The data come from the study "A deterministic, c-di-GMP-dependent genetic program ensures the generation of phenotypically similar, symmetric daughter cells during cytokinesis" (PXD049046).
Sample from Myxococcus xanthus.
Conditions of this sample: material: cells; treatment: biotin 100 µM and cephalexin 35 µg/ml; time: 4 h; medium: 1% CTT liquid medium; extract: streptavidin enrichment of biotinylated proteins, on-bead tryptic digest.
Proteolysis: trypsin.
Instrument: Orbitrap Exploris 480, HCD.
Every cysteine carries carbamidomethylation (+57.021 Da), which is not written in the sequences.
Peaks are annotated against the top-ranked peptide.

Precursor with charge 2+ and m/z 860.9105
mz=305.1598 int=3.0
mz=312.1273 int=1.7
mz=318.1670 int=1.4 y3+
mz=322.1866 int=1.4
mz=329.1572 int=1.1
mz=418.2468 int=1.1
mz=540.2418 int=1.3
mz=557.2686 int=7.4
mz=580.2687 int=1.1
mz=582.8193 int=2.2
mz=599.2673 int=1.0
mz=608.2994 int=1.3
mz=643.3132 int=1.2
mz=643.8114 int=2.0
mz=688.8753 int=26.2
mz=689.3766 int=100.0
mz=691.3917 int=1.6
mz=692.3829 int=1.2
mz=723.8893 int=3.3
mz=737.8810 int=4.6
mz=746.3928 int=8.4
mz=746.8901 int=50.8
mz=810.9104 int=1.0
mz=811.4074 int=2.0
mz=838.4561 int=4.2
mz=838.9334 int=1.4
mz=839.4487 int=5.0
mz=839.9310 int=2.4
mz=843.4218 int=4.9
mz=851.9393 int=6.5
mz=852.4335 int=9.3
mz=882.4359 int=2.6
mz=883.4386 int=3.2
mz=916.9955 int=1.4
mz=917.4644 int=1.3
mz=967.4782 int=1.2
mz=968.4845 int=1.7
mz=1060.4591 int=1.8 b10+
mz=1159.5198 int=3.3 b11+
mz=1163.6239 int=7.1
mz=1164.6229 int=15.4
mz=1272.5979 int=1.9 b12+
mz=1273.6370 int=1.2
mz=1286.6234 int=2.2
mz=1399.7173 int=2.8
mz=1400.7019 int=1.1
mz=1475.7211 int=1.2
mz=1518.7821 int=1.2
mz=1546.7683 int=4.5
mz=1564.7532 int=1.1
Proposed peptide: LFNADPDTDAVIMIGE
Certainty: fair